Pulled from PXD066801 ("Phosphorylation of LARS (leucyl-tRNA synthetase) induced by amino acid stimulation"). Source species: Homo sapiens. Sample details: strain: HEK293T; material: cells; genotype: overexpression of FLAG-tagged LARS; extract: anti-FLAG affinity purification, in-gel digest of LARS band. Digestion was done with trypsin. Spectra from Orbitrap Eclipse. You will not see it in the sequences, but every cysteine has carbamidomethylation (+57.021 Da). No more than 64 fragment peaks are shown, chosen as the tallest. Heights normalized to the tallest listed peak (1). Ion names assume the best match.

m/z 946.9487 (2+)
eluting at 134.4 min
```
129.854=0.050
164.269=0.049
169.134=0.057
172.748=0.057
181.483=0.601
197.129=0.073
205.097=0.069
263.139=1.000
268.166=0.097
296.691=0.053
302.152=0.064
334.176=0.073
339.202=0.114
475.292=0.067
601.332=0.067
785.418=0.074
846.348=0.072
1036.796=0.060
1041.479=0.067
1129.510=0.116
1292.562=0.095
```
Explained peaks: y2 +PF at 263.139; y3 +A at 334.176; y6 +PVA at 601.332; b3 +MAV at 302.152; b7 at 846.348; b10 +PSV at 1129.510; b11 +Y at 1292.562; int PV-28 at 169.134; int PV at 197.129; int PVA at 268.166; int PVAA at 339.202
Assignment: MAVDQDWPSVYPVAAPF [good]
Modifications: none | Theoretical neutral mass: 1891.8815 Da | Share of listed intensity explained: 61% | Source protein: Small ribosomal subunit protein mS35 (MRPS35, P82673) | Location: 60-76 | Taxon: Homo sapiens | Neutral mass: 1891.883 Da | Termini: one end was not made by the enzyme